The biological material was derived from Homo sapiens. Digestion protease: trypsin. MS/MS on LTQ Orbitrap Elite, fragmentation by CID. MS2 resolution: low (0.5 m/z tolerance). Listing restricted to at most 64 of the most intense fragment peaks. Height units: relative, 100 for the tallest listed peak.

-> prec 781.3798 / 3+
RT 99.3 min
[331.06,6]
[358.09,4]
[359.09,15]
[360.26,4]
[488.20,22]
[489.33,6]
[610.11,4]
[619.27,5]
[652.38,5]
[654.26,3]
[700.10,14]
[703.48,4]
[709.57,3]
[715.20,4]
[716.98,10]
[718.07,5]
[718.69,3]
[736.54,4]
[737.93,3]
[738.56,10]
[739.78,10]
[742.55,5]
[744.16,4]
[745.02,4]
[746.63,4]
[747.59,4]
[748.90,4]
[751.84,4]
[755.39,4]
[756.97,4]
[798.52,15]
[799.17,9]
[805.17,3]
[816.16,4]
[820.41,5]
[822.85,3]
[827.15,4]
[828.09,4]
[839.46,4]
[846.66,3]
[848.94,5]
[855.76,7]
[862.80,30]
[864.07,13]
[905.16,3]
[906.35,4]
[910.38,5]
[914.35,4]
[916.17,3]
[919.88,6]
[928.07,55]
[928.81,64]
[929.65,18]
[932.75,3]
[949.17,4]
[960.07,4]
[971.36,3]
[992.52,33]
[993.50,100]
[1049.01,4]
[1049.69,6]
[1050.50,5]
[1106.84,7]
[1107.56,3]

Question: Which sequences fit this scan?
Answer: (carb)-SDLEMQYETLQEELMALKK
Confidence: 0.90

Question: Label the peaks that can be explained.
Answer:
928.07,y15++
992.52,y16++
862.80,y14++
488.20,b4
798.52,y13++
359.09,b3
700.10,y17+++
716.98,y12++
489.33,b4 M+1
652.38,y11++
910.38,b7
619.27,b5
360.26,b3 M+1
703.48,y6
1049.01,y17++